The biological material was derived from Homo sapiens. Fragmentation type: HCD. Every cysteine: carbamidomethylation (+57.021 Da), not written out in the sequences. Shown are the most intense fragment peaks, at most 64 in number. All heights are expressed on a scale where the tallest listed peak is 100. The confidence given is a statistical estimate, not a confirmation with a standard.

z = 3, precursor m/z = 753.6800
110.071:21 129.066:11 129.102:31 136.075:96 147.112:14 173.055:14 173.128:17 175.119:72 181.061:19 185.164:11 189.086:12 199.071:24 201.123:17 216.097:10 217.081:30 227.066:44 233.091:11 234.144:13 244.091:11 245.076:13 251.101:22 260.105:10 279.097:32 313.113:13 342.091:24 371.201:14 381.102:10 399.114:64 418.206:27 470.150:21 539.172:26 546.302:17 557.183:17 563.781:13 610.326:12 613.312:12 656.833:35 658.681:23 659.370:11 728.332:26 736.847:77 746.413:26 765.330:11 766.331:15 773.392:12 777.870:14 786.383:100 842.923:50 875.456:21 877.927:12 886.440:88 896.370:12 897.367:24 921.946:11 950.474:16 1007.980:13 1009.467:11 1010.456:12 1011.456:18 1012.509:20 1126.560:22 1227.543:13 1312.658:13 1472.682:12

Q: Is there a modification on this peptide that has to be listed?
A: No modification to report.

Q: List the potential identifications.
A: EDDGASIVCSVNHESLKGADR
Match probability: 99%

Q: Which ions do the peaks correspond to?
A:
| m/z | ion |
|---|---|
| 786.383 | y14++ |
| 886.440 | y16++ |
| 736.847 | y13++ |
| 175.119 | y1+ |
| 399.114 | b4-H2O+ |
| 842.923 | y15++ |
| 227.066 | b2-H2O+ |
| 656.833 | y12++ |
| 217.081 | a2+ |
| 418.206 | y4+ |
| 746.413 | y7+ |
| 728.332 | y13-NH3++ |
| 342.091 | b3-H2O+ |
| 1126.560 | y10+ |
| 110.071 | immonium H |
| 470.150 | b5-H2O+ |
| 875.456 | y8+ |
| 1012.509 | y9+ |
| 546.302 | y5+ |
| 201.123 | internal SI |
| 173.128 | internal SI-CO |
| 557.183 | b6-H2O+ |
| 950.474 | y18++ |
| 777.870 | y14-NH3++ |
| 173.055 | internal DG |
| 563.781 | y10++ |
| 1007.980 | y19++ |
| 245.076 | b2+ |
| 1312.658 | y12+ |
| 613.312 | y11++ |
| 1472.682 | y13+ |
| 877.927 | y16-NH3++ |
| 244.091 | internal DGA |
| 129.066 | internal GA |
| 216.097 | internal GAS |
| 260.105 | internal VC |

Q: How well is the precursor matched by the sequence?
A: Since the calculated m/z is 753.6817, the error works out to -2.3 ppm.